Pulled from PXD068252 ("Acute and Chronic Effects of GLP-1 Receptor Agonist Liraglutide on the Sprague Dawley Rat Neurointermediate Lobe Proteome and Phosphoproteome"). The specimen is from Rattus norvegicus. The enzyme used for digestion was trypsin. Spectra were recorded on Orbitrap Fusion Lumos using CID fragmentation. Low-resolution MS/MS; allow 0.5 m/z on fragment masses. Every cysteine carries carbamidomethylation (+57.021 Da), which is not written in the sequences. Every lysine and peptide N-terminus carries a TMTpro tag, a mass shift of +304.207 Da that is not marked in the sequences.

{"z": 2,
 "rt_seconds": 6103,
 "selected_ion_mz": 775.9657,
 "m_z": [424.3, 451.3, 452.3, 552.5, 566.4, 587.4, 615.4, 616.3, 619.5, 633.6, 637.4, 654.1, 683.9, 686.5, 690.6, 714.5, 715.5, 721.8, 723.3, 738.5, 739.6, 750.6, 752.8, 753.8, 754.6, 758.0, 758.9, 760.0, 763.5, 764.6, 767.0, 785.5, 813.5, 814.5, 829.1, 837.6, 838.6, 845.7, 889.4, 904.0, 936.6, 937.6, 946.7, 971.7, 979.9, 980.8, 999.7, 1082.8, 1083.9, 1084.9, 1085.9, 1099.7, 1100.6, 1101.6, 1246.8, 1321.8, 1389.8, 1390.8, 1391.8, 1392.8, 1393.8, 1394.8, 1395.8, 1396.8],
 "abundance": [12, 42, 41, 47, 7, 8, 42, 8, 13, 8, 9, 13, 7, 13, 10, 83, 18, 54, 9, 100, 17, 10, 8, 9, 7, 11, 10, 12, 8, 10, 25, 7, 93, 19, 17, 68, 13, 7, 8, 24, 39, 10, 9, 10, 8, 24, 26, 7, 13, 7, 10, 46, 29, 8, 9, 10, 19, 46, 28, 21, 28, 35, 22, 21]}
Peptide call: FYVVWTK (confidence 0.99)
Backbone bonds with an ion: 6 of 6
Residues whose order the peaks leave open: none
Peak labels: 424.3 = a1, 451.3 = y1, 552.5 = y2, 587.4 = a2, 615.4 = b2, 616.3 = b2 isotope, 686.5 = a3, 714.5 = b3, 715.5 = b3 isotope, 738.5 = y3, 739.6 = y3 isotope, 767.0 = prec-H2O++, 785.5 = a4, 813.5 = b4, 814.5 = b4 isotope, 837.6 = y4, 838.6 = y4 isotope, 936.6 = y5, 937.6 = y5 isotope, 971.7 = a5, 999.7 = b5, 1099.7 = y6